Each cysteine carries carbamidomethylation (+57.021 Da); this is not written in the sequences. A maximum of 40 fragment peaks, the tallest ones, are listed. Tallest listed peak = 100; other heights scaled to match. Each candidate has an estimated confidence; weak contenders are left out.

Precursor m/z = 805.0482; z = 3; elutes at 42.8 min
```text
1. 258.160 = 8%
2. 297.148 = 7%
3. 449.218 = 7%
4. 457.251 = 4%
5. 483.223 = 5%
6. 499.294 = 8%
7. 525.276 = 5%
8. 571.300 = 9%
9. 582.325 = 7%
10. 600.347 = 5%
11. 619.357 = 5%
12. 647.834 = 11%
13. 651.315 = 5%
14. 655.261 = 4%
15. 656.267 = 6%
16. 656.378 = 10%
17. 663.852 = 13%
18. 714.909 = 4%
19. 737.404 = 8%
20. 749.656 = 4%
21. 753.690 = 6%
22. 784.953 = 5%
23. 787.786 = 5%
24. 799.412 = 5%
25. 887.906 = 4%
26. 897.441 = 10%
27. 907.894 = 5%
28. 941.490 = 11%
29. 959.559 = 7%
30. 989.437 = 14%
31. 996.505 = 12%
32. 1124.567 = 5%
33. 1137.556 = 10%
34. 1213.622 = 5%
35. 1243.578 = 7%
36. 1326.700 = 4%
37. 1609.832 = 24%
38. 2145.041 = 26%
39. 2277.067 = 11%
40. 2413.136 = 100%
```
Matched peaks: 499.294 (y_4), 600.347 (y_5), 737.404 (y_6), 897.441 (y_7), 449.218 (y_7++), 996.505 (y_8), 1124.567 (y_10), 647.834 (y_12++), 2145.041 (y_19), 655.261 (b_5), 582.325 (y_5-H2O), 525.276 (y_9-H2O++), 2413.136 (precursor)
Likeliest peptide: HMEAWYGIMGIGAVCHTLNPR
Confidence in the match: fairly confident, 90%
Mods: only the fixed ones; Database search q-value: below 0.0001; Measured neutral mass: 2412.123 Da; Residues the ladder does not order: H1-M2, E3-W5, Y6-M9, G10-I11, G12-A13, L18-R21

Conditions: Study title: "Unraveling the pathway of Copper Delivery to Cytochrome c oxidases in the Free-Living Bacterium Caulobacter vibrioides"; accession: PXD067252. Species: Caulobacter vibrioides NA1000. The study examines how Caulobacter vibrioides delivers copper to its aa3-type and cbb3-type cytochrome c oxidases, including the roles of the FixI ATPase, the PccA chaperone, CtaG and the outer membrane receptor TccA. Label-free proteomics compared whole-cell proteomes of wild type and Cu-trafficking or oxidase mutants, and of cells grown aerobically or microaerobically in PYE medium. Experimental condition: strain: NA1000; material: whole cells. The proteins had been digested by trypsin. Spectra from timsTOF Pro.